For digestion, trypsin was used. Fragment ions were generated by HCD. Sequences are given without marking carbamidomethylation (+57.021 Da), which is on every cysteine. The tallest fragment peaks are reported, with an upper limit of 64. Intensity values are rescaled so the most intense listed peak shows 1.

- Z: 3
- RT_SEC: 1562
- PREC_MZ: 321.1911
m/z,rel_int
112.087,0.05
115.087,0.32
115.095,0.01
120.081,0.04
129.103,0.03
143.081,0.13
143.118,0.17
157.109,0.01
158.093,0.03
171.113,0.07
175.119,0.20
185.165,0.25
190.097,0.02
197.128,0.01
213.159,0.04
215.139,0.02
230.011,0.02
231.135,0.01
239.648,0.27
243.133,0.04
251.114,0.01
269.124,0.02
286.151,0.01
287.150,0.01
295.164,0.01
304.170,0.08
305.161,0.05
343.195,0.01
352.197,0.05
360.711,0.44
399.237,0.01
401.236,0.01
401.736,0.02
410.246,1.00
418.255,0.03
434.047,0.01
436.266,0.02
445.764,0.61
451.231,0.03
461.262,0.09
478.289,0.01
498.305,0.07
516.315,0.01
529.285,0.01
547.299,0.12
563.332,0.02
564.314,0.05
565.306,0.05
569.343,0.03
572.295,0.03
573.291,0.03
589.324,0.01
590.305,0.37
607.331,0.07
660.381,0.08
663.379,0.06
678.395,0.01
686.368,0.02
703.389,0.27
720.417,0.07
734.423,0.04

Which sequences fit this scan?
* AAVIERFR | 99%

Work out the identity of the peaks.
* 112.087 = imm. R-NH3
* 115.087 = a2+
* 120.081 = imm. F
* 143.081 = b2+
* 143.118 = int(AV-CO)
* 157.109 = y1-H2O+
* 158.093 = y1-NH3+
* 171.113 = int(AV)
* 175.119 = y1+
* 185.165 = int(VI-CO)
* 213.159 = int(VI)
* 215.139 = int(IE-CO)
* 231.135 = y3-NH3++
* 239.648 = y3++
* 243.133 = int(IE)
* 286.151 = int(ER)
* 295.164 = y4-H2O++
* 304.170 = y4++
* 305.161 = y2-NH3+
* 352.197 = y5-NH3++
* 360.711 = y5++
* 399.237 = int(IER)
* 401.236 = y6-H2O++
* 401.736 = y6-NH3++
* 410.246 = y6++
* 445.764 = y7++
* 461.262 = y3-NH3+
* 478.289 = y3+
* 498.305 = int(VIER)
* 589.324 = y4-H2O+
* 590.305 = y4-NH3+
* 607.331 = y4+
* 703.389 = y5-NH3+
* 720.417 = y5+

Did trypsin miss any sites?
The chain stayed uncut after R6, which makes 1.